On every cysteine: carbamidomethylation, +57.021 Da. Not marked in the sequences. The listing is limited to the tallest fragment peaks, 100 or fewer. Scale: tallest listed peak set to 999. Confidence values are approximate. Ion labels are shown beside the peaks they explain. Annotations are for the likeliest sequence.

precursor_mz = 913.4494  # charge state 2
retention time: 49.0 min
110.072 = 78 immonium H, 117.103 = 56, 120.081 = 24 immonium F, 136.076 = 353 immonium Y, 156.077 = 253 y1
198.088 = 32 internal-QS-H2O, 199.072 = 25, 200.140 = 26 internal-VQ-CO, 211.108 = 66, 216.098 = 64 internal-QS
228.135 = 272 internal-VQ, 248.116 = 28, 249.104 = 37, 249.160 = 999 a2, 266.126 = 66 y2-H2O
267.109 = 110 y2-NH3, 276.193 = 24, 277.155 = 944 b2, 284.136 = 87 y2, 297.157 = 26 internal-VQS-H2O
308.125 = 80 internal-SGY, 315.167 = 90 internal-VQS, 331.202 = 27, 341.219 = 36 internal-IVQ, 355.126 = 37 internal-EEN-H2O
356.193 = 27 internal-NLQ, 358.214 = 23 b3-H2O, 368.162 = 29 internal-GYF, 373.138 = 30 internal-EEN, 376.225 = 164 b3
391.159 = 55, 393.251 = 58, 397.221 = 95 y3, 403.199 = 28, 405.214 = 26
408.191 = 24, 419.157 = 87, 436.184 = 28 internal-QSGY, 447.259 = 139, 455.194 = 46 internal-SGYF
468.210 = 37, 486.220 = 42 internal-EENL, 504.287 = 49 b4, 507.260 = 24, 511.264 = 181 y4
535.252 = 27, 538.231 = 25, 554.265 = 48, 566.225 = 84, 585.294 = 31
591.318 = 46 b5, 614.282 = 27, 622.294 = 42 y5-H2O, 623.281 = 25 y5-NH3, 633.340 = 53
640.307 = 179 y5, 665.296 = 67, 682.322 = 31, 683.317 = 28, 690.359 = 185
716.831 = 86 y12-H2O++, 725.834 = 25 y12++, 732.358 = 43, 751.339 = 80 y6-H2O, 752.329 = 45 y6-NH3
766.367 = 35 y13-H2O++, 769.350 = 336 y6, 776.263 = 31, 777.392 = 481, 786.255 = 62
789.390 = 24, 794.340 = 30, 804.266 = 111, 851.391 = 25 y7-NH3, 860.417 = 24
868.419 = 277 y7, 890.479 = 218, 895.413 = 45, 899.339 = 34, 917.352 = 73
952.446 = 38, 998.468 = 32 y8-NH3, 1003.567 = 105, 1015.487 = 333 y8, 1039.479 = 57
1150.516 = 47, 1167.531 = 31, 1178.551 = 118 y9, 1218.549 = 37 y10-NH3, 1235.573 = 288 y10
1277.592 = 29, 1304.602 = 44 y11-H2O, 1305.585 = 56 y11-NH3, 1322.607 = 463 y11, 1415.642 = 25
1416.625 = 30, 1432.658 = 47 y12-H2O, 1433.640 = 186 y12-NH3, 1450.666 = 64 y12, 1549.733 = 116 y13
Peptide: YIVQSGYFVEENLQH
Assignment confidence: secure
Calculated monoisotopic mass: 1824.8683 Da | Precursor error: +8.7 ppm | Explained intensity: 72% | Cleavages seen: 13 of 14 | Protein: ADP-ribosylhydrolase ARH1 (ADPRH, P54922) | Protein positions: 205-219 | Organism: Homo sapiens | Neutral mass: 1824.884 Da | Stretches of unproven order: Y1-I2

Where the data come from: Taxon: Homo sapiens. Fragmentation was done with HCD.